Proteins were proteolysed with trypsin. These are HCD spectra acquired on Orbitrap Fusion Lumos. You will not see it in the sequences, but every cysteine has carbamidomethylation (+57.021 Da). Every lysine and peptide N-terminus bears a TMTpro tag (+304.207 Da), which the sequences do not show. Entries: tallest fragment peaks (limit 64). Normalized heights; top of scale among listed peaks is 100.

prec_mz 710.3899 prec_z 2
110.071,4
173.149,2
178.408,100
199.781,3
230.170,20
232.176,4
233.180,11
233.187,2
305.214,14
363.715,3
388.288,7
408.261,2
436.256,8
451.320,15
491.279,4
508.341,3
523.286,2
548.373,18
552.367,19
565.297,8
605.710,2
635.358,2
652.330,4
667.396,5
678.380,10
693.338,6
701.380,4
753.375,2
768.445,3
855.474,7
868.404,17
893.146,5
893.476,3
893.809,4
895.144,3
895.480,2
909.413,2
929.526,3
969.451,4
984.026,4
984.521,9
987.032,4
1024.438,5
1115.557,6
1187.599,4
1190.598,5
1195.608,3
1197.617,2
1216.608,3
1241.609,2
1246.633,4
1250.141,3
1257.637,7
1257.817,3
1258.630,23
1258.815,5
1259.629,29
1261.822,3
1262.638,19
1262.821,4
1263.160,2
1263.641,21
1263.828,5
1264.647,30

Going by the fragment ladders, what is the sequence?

Charge 2+ and m/z 710.3899 put the neutral mass of the precursor at 1418.765 Da.

We read the y series from the C-terminus, starting from water plus a proton (19.018):
y1 451.320: +432.302 = K(+304.21)
y2 552.367: +101.047 = T
y3 667.396: +115.029 = D
y4 768.445: +101.049 = T
y5 855.474: +87.029 = S
y6 984.521: +129.047 = E
MH+ minus the last y ion: 435.25 = M with the terminal +304.21

In the b series, reading runs from the N-terminus and begins at a proton (1.007):
b1 436.256: +435.249 = M with the terminal +304.21
b2 565.297: +129.041 = E
b3 652.330: +87.033 = S
b4 753.375: +101.045 = T
b5 868.404: +115.029 = D
b6 969.451: +101.047 = T
Last b ion to whole peptide (MH+, less water): 432.31 = K(+304.21)

The peptide assignment is MESTDTK, for which the calculated mass is 1418.757 Da.

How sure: firm
Annotated peaks: 451.320 is y1 +K, 552.367 is y2 +T, 667.396 is y3 +D, 768.445 is y4 +T, 855.474 is y5 +S, 984.521 is y6 +E, 436.256 is b1 +M, 565.297 is b2 +E, 652.330 is b3 +S, 753.375 is b4 +T, 868.404 is b5 +D, 969.451 is b6 +T, 408.261 is a1, 701.380 is parent-H2O(2+), 305.214 is whole tag